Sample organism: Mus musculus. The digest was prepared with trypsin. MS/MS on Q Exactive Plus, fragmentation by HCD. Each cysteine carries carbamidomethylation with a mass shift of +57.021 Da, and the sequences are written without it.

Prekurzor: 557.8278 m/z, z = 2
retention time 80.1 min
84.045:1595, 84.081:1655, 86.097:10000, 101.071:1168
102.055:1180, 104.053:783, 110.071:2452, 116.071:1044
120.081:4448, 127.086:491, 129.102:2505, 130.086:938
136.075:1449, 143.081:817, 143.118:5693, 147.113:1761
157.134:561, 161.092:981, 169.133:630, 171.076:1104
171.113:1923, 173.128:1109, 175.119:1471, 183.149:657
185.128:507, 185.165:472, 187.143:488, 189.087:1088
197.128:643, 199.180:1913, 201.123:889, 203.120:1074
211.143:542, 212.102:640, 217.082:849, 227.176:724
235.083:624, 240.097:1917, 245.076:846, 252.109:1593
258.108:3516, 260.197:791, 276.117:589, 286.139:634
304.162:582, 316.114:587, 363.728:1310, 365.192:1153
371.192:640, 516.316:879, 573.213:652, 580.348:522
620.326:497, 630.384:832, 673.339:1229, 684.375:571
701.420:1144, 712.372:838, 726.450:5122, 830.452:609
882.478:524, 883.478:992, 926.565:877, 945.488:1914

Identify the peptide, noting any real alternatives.
  STSLPLAQGIK (confidence 0.99)

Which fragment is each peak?
84.05 is immonium Q-NH3, 84.08 is immonium K-NH3, 86.10 is immonium L/I, 101.07 is immonium Q, 129.10 is y1-H2O, 130.09 is y1-NH3, 147.11 is y1, 161.09 is a2, 171.08 is b2-H2O, 189.09 is b2, 258.11 is b3-H2O, 260.20 is y2, 276.12 is b3, 363.73 is y7^2+, 371.19 is b4-H2O, 516.32 is y5, 580.35 is internal-PLAQGI, 726.45 is y7, 926.57 is y9